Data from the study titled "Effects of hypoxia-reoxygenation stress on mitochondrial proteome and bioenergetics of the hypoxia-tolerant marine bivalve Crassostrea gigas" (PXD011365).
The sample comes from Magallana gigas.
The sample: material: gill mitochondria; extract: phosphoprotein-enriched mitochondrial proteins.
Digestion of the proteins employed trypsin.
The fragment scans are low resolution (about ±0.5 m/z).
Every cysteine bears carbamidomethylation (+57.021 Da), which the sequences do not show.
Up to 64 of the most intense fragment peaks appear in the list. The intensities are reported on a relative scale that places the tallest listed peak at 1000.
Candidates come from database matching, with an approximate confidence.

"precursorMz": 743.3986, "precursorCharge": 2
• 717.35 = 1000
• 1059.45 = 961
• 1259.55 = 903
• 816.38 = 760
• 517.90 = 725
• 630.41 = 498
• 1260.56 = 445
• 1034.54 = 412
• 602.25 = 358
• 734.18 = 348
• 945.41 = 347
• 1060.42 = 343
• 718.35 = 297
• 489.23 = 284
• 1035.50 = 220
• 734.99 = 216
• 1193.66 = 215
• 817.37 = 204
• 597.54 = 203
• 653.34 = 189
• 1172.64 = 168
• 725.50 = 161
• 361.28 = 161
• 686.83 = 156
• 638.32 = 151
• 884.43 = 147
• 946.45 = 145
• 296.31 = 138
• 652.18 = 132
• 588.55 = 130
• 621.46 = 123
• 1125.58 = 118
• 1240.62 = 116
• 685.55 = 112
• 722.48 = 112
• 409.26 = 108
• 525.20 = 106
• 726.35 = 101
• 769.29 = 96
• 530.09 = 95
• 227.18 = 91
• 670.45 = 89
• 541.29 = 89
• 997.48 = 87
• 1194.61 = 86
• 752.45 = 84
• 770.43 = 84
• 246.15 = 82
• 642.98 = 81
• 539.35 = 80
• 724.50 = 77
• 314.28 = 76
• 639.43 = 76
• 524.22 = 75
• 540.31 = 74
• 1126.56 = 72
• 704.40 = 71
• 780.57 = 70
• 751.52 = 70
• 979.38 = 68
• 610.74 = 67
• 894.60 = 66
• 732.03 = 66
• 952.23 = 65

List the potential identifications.
#1 IISINEVDLQDAR (near certain, 99%)

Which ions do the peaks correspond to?
227.18 (b2); 246.15 (y2); 314.28 (b3); 361.28 (y3); 409.26 (b4-H2O); 489.23 (y4); 524.22 (b5-NH3); 541.29 (b5); 602.25 (y5); 621.46 (y11-H2O++); 630.41 (y11++); 653.34 (b6-NH3); 670.45 (b6); 686.83 (y12++); 717.35 (y6); 718.35 (y6 iso1); 734.18 (parent-H2O++); 751.52 (b7-H2O); 752.45 (b7-NH3); 769.29 (b7); 816.38 (y7); 817.37 (y7 iso1); 884.43 (b8); 945.41 (y8); 946.45 (y8 iso1); 979.38 (b9-H2O); 997.48 (b9); 1059.45 (y9); 1060.42 (y9 iso1); 1125.58 (b10); 1126.56 (b10 iso1); 1172.64 (y10); 1240.62 (b11); 1259.55 (y11); 1260.56 (y11 iso1)

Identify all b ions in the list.
b2, b3, b5, b6, b7, b8, b9, b10 and b11.

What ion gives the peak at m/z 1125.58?
That peak, m/z 1125.58, is b10: the first 10 residues (IISINEVDLQ), charge 1+.

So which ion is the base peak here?
The peak at m/z 717.35 comes from y6, that is, the last 6 residues (DLQDAR), charge 1+.